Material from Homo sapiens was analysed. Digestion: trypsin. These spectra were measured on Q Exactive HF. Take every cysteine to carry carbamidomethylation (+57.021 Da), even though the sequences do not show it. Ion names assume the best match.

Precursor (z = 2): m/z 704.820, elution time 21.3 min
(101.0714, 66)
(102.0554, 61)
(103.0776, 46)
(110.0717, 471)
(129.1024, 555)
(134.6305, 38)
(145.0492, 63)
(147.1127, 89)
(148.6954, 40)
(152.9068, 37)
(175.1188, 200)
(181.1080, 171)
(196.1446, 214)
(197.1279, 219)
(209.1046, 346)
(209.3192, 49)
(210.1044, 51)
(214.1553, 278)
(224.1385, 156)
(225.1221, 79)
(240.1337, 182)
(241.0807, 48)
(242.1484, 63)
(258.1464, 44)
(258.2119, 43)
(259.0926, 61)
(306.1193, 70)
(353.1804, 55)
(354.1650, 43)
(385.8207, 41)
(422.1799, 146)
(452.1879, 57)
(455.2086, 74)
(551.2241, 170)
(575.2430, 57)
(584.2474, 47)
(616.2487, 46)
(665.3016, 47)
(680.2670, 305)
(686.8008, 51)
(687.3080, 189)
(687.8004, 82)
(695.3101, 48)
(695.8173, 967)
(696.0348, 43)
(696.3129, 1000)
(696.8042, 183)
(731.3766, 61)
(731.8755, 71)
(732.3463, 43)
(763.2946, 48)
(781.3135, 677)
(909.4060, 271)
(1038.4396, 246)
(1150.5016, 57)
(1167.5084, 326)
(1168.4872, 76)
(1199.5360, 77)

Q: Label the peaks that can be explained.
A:
175.1188  y1+ +R
422.1799  y3+ +CS
551.2241  y4+ +E
680.2670  y5+ +E
781.3135  y6+ +T
909.4060  y7+ +K
455.2086  y7++
1038.4396  y8+ +E
1167.5084  y9+ +E
584.2474  y9++
242.1484  b2+ +QL
763.2946  y6-H2O+
575.2430  y9-H2O++
224.1385  b2-H2O+
225.1221  b2-NH3+
353.1804  b3-H2O+
354.1650  b3-NH3+
101.0714  a1+
214.1553  a2+
695.8173  parent-H2O++
696.3129  parent-NH3++
240.1337  int. EK-H2O
241.0807  int. EE-H2O
258.1464  int. EK
259.0926  int. EE
102.0554  imm E

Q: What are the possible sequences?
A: QLEEKTEECSR
Confidence: almost certain, 99%

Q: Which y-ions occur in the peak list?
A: y1, y3, y4, y5, y6, y7, y8 and y9.